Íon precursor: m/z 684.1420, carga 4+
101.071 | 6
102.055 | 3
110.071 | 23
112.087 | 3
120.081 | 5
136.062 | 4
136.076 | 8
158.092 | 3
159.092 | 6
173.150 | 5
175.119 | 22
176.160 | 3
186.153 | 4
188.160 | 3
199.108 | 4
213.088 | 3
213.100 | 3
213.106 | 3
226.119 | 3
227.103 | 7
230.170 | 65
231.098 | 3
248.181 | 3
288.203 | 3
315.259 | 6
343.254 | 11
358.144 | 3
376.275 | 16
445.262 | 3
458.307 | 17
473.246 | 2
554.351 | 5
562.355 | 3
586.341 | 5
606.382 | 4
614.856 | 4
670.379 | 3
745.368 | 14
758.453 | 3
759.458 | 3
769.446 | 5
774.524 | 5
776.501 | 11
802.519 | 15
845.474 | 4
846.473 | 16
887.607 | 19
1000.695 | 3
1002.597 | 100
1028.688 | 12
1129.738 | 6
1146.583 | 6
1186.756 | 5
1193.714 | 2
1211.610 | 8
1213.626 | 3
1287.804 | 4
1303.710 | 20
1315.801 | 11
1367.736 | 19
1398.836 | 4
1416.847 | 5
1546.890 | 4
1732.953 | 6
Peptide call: [TMT6plex]-TK[TMT6plex]NLLTGETEADPEMIK[TMT6plex]R [almost certain]
Mods: a TMT 6/10/11-plex tag on the N-terminus, a TMT 6/10/11-plex tag on K2 and a TMT 6/10/11-plex tag on K17
Monoisotopic mass: 2732.5351 Da
Matched intensity: 50%
Bonds covered: 10 of 17
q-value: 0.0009
Protein: Putative lipid scramblase CLPTM1 (CLPTM1, O96005)
Protein positions: 208-225
Organism: Homo sapiens
Neutral mass: 2732.539 Da
Residues the ladder does not order: T1-N3, E10-D12, P13-E14, M15-K17
What each peak is: y(1) at 175.119, y(4) at 776.501, y(6) at 1002.597, b(3) at 802.519, b(4)++ at 458.307, b(5) at 1028.688, b(6) at 1129.738, b(7) at 1186.756, b(8) at 1315.801, b(9) at 1416.847, y(1)-NH3 at 158.092, b(9)-H2O at 1398.836, a(3) at 774.524, a(5) at 1000.695, a(8) at 1287.804, int(PEM) at 358.144, immonium E at 102.055, immonium R-NH3 at 112.087, cleaved tag at 230.170

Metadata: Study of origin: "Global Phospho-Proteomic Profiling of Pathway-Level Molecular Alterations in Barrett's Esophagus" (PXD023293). The sample derives from Homo sapiens. The sample: material: esophageal biopsy; multiplexed: Barrett's esophagus, paired adjacent normal and non-Barrett's control biopsies. Peptides were generated by digestion with trypsin. Source instrument: Q Exactive HF-X. Fragment m/z values are singly charged equivalents where a charge could be assigned, and as recorded otherwise.